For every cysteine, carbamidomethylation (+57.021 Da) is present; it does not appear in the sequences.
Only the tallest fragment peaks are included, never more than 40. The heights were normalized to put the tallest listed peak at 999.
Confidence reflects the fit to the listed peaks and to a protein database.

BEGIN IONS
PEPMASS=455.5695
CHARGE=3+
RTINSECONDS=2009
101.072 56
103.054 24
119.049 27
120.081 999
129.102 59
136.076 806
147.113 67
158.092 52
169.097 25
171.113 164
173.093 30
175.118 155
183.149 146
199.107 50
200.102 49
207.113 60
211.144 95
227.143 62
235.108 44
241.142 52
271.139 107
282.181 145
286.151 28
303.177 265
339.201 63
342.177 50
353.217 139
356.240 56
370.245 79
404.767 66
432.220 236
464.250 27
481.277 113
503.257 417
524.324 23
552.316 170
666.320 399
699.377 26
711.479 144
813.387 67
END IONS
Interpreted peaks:
  101.072 immonium Q
  120.081 immonium F
  136.076 immonium Y
  158.092 y1-NH3
  175.118 y1
  183.149 a2
  200.102 int. AQ
  207.113 int. YA-CO
  211.144 b2
  235.108 int. YA
  271.139 int. AAQ
  282.181 b3
  286.151 y3-NH3
  303.177 y3
  342.177 int. AAQA
  353.217 b4
  432.220 y4
  464.250 b5-NH3
  481.277 b5
  503.257 y5
  552.316 b6
  666.320 y6
  699.377 b7
  813.387 y7
ID: PIAAQAFYAEGAR
Probability correct: 0.99
Competing matches: none found
Chemical formula: C62H93N17O18
Calculated monoisotopic mass: 1363.6884 Da
Bond coverage: 10 of 12
Species: Caulobacter vibrioides
Precursor neutral mass: 1363.687 Da
Termini: one end was not made by the enzyme
Order not shown by the fragments: P1-I2, G11-A12

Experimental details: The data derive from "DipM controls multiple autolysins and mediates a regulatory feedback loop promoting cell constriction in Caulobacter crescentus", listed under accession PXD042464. Sample species: Caulobacter vibrioides. Conditions of this sample: strain: NA1000 derivative; material: cells; extract: anti-FLAG co-immunoprecipitation after formaldehyde crosslinking. Enzyme used for proteolysis: trypsin. Measured on Q Exactive Plus (HCD).